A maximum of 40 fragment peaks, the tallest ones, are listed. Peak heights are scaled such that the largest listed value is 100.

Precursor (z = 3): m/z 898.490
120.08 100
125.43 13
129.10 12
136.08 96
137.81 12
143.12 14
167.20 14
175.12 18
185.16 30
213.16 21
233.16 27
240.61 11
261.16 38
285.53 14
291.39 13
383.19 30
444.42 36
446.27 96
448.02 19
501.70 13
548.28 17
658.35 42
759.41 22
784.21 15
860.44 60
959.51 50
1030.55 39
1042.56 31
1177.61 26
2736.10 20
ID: IFITNAPVADIYVVFAVTTPDIGTR
Confidence: 0.90
Modifications: none
Intensity explained: 71%
Backbone bonds with an ion: 10 of 24
From protein: Cyclohex-1-ene-1-carbonyl-CoA dehydrogenase (FUT82_13575, A0A0B7GZ80)
Protein positions: 155-179
Precursor neutral mass: 2692.448 Da
Order not shown by the fragments: I1-F2, I3-D10, I11-V14, P20-D21, I22-T24
Matched peaks:
175.12  y1
446.27  y4
658.35  y6
759.41  y7
860.44  y8
959.51  y9
1030.55  y10
1177.61  y11
261.16  b2
1042.56  b10
233.16  a2
383.19  internal-PVAD
120.08  imm(F)
136.08  imm(Y)

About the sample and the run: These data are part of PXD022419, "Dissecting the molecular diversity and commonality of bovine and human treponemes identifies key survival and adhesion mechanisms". Sample details: material: cell pellet. Digest: trypsin. Instrument for these spectra: Q Exactive.